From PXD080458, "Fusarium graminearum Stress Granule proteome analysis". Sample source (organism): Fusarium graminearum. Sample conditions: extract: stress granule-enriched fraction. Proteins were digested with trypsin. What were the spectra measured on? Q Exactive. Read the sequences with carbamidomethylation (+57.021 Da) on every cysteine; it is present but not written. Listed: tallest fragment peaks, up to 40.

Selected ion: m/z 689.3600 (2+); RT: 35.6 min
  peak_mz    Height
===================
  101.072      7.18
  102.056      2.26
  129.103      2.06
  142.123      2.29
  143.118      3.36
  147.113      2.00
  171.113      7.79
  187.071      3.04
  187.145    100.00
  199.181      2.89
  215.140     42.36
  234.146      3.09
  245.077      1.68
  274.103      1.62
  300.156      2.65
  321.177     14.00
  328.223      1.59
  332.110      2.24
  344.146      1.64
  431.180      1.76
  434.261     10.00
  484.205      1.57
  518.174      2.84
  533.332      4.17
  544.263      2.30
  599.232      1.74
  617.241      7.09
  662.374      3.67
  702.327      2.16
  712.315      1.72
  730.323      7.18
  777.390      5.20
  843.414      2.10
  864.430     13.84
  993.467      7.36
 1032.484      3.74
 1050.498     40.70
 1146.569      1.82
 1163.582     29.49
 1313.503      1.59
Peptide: TIIGESDEVISSK
ID confidence: firm, 99%
Next best: none close
Mods: none; Theoretical neutral mass: 1376.7035 Da; Explained intensity: 88%; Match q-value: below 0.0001; Order taken from the database: T1-I2
Fragment assignments: 102.06 = Imm-E; 129.10 = y1-18; 143.12 = internal-IG-28; 147.11 = y1; 171.11 = internal-IG; 187.07 = internal-GE; 187.15 = a2; 215.14 = b2; 234.15 = y2; 245.08 = internal-DE; 274.10 = internal-GES; 300.16 = internal-IGE; 321.18 = y3; 328.22 = b3; 332.11 = internal-ESD; 344.15 = internal-DEV; 431.18 = internal-SDEV; 434.26 = y4; 533.33 = y5; 662.37 = y6; 777.39 = y7; 864.43 = y8; 993.47 = y9; 1032.48 = y10-18; 1050.50 = y10; 1146.57 = y11-17; 1163.58 = y11